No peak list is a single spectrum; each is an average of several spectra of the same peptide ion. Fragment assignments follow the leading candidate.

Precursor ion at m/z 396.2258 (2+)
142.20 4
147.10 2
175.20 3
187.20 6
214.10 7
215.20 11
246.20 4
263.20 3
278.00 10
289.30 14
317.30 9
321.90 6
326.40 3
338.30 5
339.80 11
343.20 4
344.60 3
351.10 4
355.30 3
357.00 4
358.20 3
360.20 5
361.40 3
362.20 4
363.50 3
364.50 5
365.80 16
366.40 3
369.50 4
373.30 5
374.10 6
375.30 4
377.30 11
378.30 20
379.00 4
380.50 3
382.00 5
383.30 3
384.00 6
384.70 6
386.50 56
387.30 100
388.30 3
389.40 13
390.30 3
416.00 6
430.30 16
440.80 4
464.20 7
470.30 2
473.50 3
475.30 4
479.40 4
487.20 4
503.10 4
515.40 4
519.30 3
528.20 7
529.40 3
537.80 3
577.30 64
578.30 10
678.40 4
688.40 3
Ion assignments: 175.20 (y(1) +R), 246.20 (y(2) +A), 317.30 (y(3) +A), 430.30 (y(4) +L), 577.30 (y(5) +M[+15.9949]), 289.30 (y(5)^2), 678.40 (y(6) +T), 339.80 (y(6)^2), 215.20 (b(2) +LT), 362.20 (b(3) +M[+15.9949]), 475.30 (b(4) +L), 187.20 (a(2)), 387.30 (prec-H2O^2), 578.30 (y(5) M+1)
Top candidate: LTM[+15.9949]LAAR
Chance of being right: 0.99
Elemental formula: C33H62N10O10S; Bond coverage: 6 of 6; Protein's organism: Schizosaccharomyces pombe; Order not fixed by the main ion series: none

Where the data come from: The sample was sourced from Schizosaccharomyces pombe. Method used for fragmentation: CID. The fragment scans are low resolution (about ±0.5 m/z).